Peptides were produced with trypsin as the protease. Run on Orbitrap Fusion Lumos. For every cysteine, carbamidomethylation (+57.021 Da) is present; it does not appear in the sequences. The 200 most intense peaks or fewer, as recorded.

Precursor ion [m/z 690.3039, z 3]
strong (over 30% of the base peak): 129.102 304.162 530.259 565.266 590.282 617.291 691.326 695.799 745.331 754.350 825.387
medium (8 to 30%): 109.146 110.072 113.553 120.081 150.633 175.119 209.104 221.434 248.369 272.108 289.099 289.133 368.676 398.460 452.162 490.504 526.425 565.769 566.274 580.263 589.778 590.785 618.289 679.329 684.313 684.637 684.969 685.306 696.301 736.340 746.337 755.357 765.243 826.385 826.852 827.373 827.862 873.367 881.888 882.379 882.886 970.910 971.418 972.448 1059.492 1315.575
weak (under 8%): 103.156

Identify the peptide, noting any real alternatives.
KCQYVGNCSFAHSPEER
Probability correct: 99%

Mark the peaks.
immonium H (110.072); immonium F (120.081); y1 (175.119); b3²⁺ (209.104); b2-NH3 (272.108); CQ internal (289.099); b2 (289.133); y2 (304.162); b6²⁺ (368.676); CQY internal (452.162); y4 (530.259); b4 (580.263); y5 (617.291); y5+i (618.289); b5 (679.329); prec-H2O³⁺ (684.313); prec-NH3³⁺ (684.637); prec-NH3³⁺+i (684.969); prec-NH3³⁺+2i (685.306); y12²⁺ (695.799); y12²⁺+i (696.301); b6 (736.340); y13²⁺ (745.331); y6 (754.350); y6+i (755.357); y7 (825.387); y7+i (826.385); y14²⁺ (826.852); y15-H2O²⁺ (881.888); y15-NH3²⁺ (882.379); y15-NH3²⁺+i (882.886); y16²⁺ (970.910); y16²⁺+i (971.418); y8 (972.448); y9 (1059.492); b11 (1315.575)

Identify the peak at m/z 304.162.
What appears at m/z 304.162 is y2, namely the last 2 residues (ER), charge 1+.

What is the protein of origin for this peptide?
Zinc finger CCCH domain-containing protein 7A (ZC3H7A, Q8IWR0), residues 783 to 799 (shared; other genes: 1).